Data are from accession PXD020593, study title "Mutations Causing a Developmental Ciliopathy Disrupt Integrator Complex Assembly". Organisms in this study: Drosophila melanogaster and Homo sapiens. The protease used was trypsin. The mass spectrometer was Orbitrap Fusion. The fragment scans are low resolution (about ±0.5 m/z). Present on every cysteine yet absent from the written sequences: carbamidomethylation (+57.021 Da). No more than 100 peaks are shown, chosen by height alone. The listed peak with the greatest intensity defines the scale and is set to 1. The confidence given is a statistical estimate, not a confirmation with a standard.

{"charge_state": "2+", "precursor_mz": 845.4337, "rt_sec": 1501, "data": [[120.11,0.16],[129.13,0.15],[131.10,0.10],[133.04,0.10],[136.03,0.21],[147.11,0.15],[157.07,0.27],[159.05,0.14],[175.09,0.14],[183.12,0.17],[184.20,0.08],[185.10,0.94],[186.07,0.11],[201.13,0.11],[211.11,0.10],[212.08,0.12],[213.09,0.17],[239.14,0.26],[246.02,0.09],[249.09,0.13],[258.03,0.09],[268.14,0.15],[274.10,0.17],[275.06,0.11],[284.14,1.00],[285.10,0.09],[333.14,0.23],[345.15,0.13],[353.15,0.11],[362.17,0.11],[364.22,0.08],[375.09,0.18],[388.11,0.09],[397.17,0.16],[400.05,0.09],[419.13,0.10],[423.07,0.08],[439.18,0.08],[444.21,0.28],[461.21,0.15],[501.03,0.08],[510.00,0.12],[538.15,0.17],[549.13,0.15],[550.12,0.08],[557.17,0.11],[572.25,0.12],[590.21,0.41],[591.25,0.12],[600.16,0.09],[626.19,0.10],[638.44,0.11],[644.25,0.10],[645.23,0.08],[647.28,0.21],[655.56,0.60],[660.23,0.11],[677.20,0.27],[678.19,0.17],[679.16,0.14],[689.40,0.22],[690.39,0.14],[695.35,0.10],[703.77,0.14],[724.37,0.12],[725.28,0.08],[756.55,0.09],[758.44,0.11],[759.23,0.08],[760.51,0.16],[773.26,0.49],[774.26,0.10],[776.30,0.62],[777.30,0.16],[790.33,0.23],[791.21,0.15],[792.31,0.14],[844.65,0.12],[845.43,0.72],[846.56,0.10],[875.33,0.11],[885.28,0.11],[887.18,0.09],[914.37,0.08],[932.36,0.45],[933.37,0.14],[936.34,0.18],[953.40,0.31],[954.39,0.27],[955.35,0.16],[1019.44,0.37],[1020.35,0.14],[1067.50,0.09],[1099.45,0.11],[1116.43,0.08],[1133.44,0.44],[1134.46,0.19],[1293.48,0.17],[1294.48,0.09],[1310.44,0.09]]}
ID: ALVLCNSGVSVEQWK
Certainty: 99%
Mods: only the fixed ones | Formula: C74H120N20O23S | Theoretical neutral mass: 1688.8556 Da | Cleavages seen: 13 of 14 | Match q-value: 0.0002 | Taxon: Drosophila melanogaster
Ions assigned:
* 147.11 = y1
* 157.07 = a2
* 159.05 = Imm-W
* 185.10 = b2
* 284.14 = b3
* 333.14 = y2
* 397.17 = b4
* 461.21 = y3
* 557.17 = b5
* 572.25 = y4-H2O
* 590.21 = y4
* 591.25 = y4 13C
* 647.28 = y11²⁺
* 689.40 = y5
* 703.77 = y12²⁺
* 776.30 = y6
* 777.30 = y6 13C
* 875.33 = y7
* 914.37 = b9
* 932.36 = y8
* 933.37 = y8 13C
* 1019.44 = y9
* 1020.35 = y9 13C
* 1116.43 = y10-NH3
* 1133.44 = y10
* 1134.46 = y10 13C
* 1293.48 = y11
* 1294.48 = y11 13C